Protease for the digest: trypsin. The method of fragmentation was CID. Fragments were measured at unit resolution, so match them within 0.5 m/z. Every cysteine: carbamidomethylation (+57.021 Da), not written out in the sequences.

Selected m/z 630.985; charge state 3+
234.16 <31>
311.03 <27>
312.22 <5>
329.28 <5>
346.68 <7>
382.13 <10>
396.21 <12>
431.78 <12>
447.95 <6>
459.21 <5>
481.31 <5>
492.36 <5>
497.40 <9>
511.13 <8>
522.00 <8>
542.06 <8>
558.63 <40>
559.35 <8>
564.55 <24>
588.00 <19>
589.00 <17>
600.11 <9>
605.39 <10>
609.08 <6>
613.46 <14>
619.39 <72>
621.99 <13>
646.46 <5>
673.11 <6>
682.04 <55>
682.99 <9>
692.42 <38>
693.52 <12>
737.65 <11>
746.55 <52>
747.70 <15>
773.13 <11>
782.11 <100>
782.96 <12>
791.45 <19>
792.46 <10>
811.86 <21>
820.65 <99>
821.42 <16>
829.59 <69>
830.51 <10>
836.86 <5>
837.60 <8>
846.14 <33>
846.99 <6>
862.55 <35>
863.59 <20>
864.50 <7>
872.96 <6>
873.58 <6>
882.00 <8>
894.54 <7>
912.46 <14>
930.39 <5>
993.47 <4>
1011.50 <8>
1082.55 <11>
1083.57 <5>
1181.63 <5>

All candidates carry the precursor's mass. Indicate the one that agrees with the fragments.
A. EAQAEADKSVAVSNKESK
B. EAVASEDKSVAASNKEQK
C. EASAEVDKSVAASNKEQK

EAQAEADKSVAVSNKESK, option A. b and y ions matched in the spectrum: 20 for A, 5 for B and 5 for C.

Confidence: high
Peak identities:
mz,ion
234.16,y2
605.39,y5
692.42,y6
346.68,y6++
791.45,y7
396.21,y7++
862.55,y8
481.31,y9++
646.46,y12++
682.04,y13++
746.55,y14++
782.11,y15++
846.14,y16++
564.55,y16+++
329.28,b3
930.39,b9
829.59,b16++
737.65,y14-H2O++
773.13,y15-H2O++
382.13,b4-H2O
511.13,b5-H2O
912.46,b9-H2O
1011.50,b10-H2O
1082.55,b11-H2O
542.06,b11-H2O++
1181.63,b12-H2O
820.65,b16-H2O++
600.11,b6 or b12++
693.52,y6 isotope
792.46,y7 isotope
863.59,y8 isotope